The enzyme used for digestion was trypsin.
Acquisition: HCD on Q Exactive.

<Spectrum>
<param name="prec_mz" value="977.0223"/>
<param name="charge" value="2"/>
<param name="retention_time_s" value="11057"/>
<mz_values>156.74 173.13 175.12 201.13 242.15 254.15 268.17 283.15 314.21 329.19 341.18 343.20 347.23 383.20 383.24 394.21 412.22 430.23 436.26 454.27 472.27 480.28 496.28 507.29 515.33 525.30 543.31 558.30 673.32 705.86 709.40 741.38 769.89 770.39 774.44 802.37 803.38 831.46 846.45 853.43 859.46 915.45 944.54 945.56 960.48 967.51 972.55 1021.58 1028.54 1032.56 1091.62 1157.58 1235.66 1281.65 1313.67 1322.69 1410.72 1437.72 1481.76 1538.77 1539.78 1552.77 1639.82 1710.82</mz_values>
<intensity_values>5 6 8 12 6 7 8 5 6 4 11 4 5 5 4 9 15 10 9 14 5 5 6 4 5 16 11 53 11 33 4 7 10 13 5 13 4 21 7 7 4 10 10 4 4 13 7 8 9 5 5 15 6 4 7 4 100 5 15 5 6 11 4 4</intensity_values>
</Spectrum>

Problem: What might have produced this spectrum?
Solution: SLLSAAPGVELIEDPATNR, 99%

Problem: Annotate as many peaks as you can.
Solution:
558.30	y5
673.32	y6
802.37	y7
915.45	y8
1028.54	y9
1157.58	y10
1313.67	y12
1410.72	y13
705.86	y13^2
1481.76	y14
741.38	y14^2
1639.82	y16
472.27	b5
543.31	b6
454.27	b5-18
525.30	b6-18
343.20	internal LSAA
496.28	internal PGVEL

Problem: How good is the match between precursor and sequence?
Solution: Error +4.4 ppm vs. calculated m/z 977.0180.

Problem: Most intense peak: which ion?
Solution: m/z 1410.72 is labelled y13, which refers to the last 13 residues (PGVELIEDPATNR), charge 1+.

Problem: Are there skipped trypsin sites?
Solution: No.

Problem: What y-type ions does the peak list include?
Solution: y5, y6, y7, y8, y9, y10, y12, y13, y14 and y16.